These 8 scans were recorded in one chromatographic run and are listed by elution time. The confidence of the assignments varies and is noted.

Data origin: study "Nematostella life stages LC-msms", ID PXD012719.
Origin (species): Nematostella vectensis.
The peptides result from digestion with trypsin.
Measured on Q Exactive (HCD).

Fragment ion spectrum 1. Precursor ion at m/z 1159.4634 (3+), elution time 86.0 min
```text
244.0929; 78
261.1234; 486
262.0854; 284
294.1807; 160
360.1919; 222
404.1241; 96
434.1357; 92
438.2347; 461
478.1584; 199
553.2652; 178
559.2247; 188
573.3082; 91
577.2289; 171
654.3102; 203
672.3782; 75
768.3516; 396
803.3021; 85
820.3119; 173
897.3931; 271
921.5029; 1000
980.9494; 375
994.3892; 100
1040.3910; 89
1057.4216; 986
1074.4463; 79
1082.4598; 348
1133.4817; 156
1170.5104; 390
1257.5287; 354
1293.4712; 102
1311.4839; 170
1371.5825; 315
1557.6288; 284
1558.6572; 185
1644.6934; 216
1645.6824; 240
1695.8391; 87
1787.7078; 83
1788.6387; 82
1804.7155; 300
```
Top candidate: TC[Carbamidomethyl]TDVNEC[Carbamidomethyl]TETPYVC[Carbamidomethyl]SGENSIC[Carbamidomethyl]ENTDGSFK selected as M+2
Match confidence: high, 99%
PTMs: carbamidomethylation on C2, carbamidomethylation on C8, carbamidomethylation on C15 and carbamidomethylation on C22; Formula: C138H212N38O59S4; Backbone bonds with an ion: 18 of 29; Neutral mass: 3475.368 Da (M+2 peak); Residues whose order the peaks leave open: T1-C2, T3-D4, N6-E7, C8-T11, P12-V14, G17-E18, G27-S28, F29-K30
Peaks accounted for: y(9) at 1057.4216 | int. PY at 261.1234 | y(4) at 438.2347 | y(7) at 768.3516 | y(10) at 1170.5104 | y(11) at 1257.5287 | y(19) 2+ at 1082.4598 | y(12) at 1371.5825 | y(16) at 1804.7155 | b(2) at 262.0854 | y(14) at 1557.6288 | y(8) at 897.3931 | int. PYV at 360.1919 | y(15) at 1644.6934 | y(6) at 654.3102 | b(4) at 478.1584 | b(5)-H2O at 559.2247 | y(5) at 553.2652 | b(7) at 820.3119 | b(5) at 577.2289 | b(11) at 1311.4839 | y(2) at 294.1807 | b(11)-H2O at 1293.4712 | int. NEC[Carbamidomethyl] at 404.1241 | int. C[Carbamidomethyl]SGE at 434.1357 | y(9)-NH3 at 1040.3910 | int. NE at 244.0929

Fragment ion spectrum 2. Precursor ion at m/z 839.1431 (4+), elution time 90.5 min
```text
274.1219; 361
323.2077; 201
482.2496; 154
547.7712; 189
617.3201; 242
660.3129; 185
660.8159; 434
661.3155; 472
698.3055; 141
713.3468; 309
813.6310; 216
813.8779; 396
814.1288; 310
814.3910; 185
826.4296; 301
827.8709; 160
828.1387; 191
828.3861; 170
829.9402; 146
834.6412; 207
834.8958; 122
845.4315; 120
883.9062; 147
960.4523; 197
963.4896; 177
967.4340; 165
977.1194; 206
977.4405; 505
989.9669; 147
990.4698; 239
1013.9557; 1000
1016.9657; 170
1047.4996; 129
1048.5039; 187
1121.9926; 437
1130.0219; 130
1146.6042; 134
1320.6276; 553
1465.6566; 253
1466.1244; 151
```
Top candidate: TPPKPVDEDEEHPEWFVPEMHLSNYTTK selected as M+1
Match confidence: fairly high, 90%
PTMs: none; Formula: C151H218N36O49S; Backbone bonds with an ion: 9 of 27; Source protein: Uncharacterized protein (NEMVEDRAFT_v1g70038, A7S7J2); Neutral mass: 3352.543 Da (M+1 peak); Residues whose order the peaks leave open: P2-K4, P5-H12, P13-F16, P18-E19, S23-K28
Peaks accounted for: y(11) at 1320.6276 | y(11) 2+ 13C at 661.3155 | y(11) 2+ at 660.8159 | y(27) 4+ 13C at 813.8779 | y(27) 4+ 13C2 at 814.1288 | y(6) at 713.3468 | y(7) at 826.4296 | y(16) 2+ 13C at 990.4698 | y(27) 4+ at 813.6310 | parent-NH3 4+ at 834.6412 | y(24) 3+ at 977.1194 | int. PPK at 323.2077 | y(9) 2+ at 547.7712 | y(16) 3+ at 660.3129 | y(8) at 963.4896 | b(17) 2+ at 1016.9657 | b(16) 2+ at 967.4340 | y(8) 2+ at 482.2496 | y(16) 2+ at 989.9669 | b(19) 2+ at 1130.0219 | parent-NH3 4+ 13C at 834.8958

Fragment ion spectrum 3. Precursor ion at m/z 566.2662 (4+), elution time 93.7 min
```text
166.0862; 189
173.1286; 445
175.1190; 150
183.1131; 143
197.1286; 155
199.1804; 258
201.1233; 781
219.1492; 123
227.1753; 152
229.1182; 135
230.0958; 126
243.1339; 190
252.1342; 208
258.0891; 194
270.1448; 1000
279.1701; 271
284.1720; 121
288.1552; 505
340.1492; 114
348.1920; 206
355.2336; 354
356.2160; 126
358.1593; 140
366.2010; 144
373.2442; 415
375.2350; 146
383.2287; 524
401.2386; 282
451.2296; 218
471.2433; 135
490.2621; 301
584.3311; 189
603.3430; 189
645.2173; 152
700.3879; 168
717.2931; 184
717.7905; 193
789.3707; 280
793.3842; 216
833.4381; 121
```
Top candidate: LIELDLEPC[Carbamidomethyl]EEEPC[Carbamidomethyl]TFHK selected as M+3
Match confidence: fairly high, 85%
PTMs: carbamidomethylation on C9 and carbamidomethylation on C14; Formula: C98H151N23O34S2; Backbone bonds with an ion: 6 of 17; Source protein: Niemann-Pick type C2 sterol transporter 4 (npc2-4, A0A977T6B6); Neutral mass: 2261.036 Da (M+3 peak); Residues whose order the peaks leave open: L4-D5, L6-E7, P8-E12, P13-F16, H17-K18
Peaks accounted for: y(6) at 789.3707 | a(2) at 199.1804 | y(11) 2+ 13C at 717.7905 | b(5) at 584.3311 | y(11) 2+ at 717.2931 | b(2) at 227.1753 | b(3) at 356.2160 | y(2) at 284.1720

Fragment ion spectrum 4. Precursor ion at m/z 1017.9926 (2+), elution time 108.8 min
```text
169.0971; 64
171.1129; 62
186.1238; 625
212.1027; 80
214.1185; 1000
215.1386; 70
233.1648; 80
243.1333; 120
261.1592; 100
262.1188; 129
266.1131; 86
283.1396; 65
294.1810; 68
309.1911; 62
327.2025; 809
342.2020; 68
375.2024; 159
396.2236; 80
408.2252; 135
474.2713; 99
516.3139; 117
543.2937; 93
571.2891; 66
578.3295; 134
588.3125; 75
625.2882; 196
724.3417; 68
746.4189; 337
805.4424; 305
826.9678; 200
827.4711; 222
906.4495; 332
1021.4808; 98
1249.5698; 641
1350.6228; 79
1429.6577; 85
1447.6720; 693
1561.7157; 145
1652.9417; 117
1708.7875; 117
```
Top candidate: NVIFNPTPMDC[Carbamidomethyl]PAGLNFK
Match confidence: high, 99%
PTMs: carbamidomethylation on C11; Formula: C91H139N23O26S2; Mass error: +0.2 ppm; Backbone bonds with an ion: 12 of 17; Source protein: Chitin-binding type-2 domain-containing protein (NEMVEDRAFT_v1g198703, A7RL58); Neutral mass: 2033.971 Da; Residues whose order the peaks leave open: N1-V2, P8-M9, P12-A13, G14-L15, F17-K18
Peaks accounted for: b(2) at 214.1185 | b(3) at 327.2025 | y(13) at 1447.6720 | y(11) at 1249.5698 | a(2) at 186.1238 | y(7) at 746.4189 | y(8) at 906.4495 | y(11) 2+ at 625.2882 | int. IFN at 375.2024 | y(14) at 1561.7157 | y(3) at 408.2252 | y(5) at 578.3295 | int. FN at 262.1188 | y(15) at 1708.7875 | int. IF at 261.1592 | b(4) at 474.2713 | y(9) at 1021.4808 | y(13)-H2O at 1429.6577 | int. NP at 212.1027 | int. IF-CO at 233.1648 | y(12) at 1350.6228 | b(5) at 588.3125 | y(2) at 294.1810 | y(13) 2+ at 724.3417 | b(5)-NH3 at 571.2891 | int. PA at 169.0971 | b(3)-H2O at 309.1911 | int. GL at 171.1129

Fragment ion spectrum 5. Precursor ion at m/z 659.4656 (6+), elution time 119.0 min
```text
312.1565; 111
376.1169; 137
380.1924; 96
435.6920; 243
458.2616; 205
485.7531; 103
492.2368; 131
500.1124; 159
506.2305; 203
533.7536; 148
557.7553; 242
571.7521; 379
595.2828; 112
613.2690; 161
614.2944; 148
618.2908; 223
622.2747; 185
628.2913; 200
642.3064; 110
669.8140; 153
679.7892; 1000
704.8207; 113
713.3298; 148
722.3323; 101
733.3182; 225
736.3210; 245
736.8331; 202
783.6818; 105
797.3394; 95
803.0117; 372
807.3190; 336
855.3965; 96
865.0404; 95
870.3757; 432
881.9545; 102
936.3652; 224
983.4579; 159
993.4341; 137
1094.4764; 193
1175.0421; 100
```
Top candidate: IHEDKLC[Carbamidomethyl]DMLTSVGDRFSEDEIDEMLHDC[Carbamidomethyl]PVDK selected as M+3
Match confidence: high, 99%
PTMs: carbamidomethylation on C7 and carbamidomethylation on C29; Formula: C164H258N44O61S4; Backbone bonds with an ion: 18 of 32; Source protein: EF-hand domain-containing protein (NEMVEDRAFT_v1g163008, A7RUX1); Neutral mass: 3950.750 Da (M+3 peak); Residues whose order the peaks leave open: I1-E3, D4-K5, L6-D8, G14-D20, P30-K33
Peaks accounted for: y(11) 2+ at 679.7892 | y(7) at 870.3757 | b(9) 2+ at 571.7521 | y(20) 3+ at 803.0117 | y(12) 2+ at 736.3210 | y(7) 2+ at 435.6920 | y(9) 2+ at 557.7553 | y(6) at 733.3182 | y(5) at 618.2908 | y(4) at 458.2616 | b(8) 2+ at 506.2305 | b(10) 2+ at 628.2913 | y(10) 2+ at 622.2747 | y(10)-H2O 2+ at 613.2690 | y(8) at 983.4579 | b(11)-H2O 2+ at 669.8140 | b(12)-H2O 2+ at 713.3298 | int. DEM at 376.1169 | b(8)-H2O at 993.4341 | y(8) 2+ at 492.2368 | b(5) 2+ at 312.1565 | b(20) 3+ at 783.6818 | b(12) 2+ at 722.3323 | b(20) 2+ at 1175.0421 | b(3) at 380.1924 | y(22) 3+ at 865.0404

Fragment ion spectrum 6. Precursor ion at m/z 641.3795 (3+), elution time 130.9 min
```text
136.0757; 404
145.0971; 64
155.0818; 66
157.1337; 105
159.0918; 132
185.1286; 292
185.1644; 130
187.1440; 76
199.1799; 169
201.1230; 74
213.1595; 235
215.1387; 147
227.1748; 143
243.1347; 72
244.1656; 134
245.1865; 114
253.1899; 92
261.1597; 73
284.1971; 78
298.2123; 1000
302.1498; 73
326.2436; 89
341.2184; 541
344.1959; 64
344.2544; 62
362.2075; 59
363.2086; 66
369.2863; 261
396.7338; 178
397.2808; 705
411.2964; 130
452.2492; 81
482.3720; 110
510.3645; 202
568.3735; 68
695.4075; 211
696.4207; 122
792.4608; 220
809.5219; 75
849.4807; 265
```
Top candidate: LLLEVIAGYVGPPSGLPPK selected as M+2
Match confidence: fairly high, 90%
PTMs: none; Formula: C92H150N20O24; Backbone bonds with an ion: 7 of 18; Source protein: Beta-galactosidase (NEMVEDRAFT_v1g161675, A7RQV8); Neutral mass: 1921.117 Da (M+2 peak); Residues whose order the peaks leave open: L3-V5, I6-V10, P13-L16, P18-K19
Peaks accounted for: y(3) at 341.2184 | immonium Y at 136.0757 | y(9) at 849.4807 | y(8) at 792.4608 | y(7) at 695.4075 | y(8) 2+ at 396.7338 | a(2) at 199.1799 | b(2) at 227.1748 | y(2) at 244.1656 | int. PPSGL at 452.2492 | int. VIA at 284.1971 | b(5) at 568.3735

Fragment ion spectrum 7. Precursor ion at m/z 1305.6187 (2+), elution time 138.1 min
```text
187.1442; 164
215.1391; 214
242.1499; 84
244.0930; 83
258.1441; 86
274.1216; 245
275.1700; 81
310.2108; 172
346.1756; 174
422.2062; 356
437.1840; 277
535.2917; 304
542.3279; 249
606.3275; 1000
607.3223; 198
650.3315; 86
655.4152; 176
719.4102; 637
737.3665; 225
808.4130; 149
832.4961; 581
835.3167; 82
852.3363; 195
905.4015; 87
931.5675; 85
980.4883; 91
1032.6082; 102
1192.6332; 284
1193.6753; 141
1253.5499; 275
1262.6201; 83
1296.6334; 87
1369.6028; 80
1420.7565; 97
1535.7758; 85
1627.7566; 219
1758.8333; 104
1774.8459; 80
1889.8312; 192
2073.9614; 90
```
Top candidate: ITLQDSDDDADDLC[Carbamidomethyl]TVIIALM[Oxidation]QK selected as M+1
Match confidence: fairly high, 95%
PTMs: carbamidomethylation on C14 and oxidation on M21; Formula: C108H181N27O43S2; Backbone bonds with an ion: 12 of 22; Source protein: Uncharacterized protein (NEMVEDRAFT_v1g243450, A7S7W7); Neutral mass: 2609.223 Da (M+1 peak); Residues whose order the peaks leave open: I1-T2, L3-A10, D12-L13, Q22-K23
Peaks accounted for: y(5) at 606.3275 | y(6) at 719.4102 | y(7) at 832.4961 | y(3) at 422.2062 | y(4) at 535.2917 | y(10) at 1192.6332 | y(5)-CH4SO at 542.3279 | int. LC[Carbamidomethyl] at 274.1216 | b(2) at 215.1391 | y(6)-CH4SO at 655.4152 | b(3)-H2O at 310.2108 | a(2) at 187.1442 | y(9) at 1032.6082 | y(12) at 1420.7565 | y(2)-NH3 at 258.1441 | y(13) at 1535.7758 | y(8) at 931.5675 | int. LQ at 242.1499 | int. QD at 244.0930 | y(2) at 275.1700

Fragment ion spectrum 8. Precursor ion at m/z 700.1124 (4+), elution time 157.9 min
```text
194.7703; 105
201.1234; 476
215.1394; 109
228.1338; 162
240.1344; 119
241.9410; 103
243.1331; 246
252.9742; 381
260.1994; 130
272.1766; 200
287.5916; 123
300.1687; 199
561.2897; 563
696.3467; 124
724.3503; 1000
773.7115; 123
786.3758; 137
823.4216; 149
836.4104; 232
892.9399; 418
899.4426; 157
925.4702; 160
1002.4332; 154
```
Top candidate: LWLGDSNLLIEVEKDFTVYGDELK selected as M+1
Match confidence: medium, 80%
Competing matches: LWLGDSN[Deamidated]LLIEVEKDFTVYGDELK, very low, 10%
The extra dalton could be deamidation or an isotope peak.
Source protein: Urease (NEMVEDRAFT_v1g98292, A7RYZ6); Neutral mass: 2796.420 Da (M+1 peak)
Peaks accounted for, assuming the first: y(6) at 724.3503 | y(5) at 561.2897 | int. TV at 201.1234 | y(15) 2+ at 892.9399 | int. IE at 243.1331 | y(14) 2+ at 836.4104 | a(2) at 272.1766 | b(2) at 300.1687 | int. NL at 228.1338 | y(7) at 823.4216 | b(7) at 786.3758 | y(2) at 260.1994 | int. IE-CO at 215.1394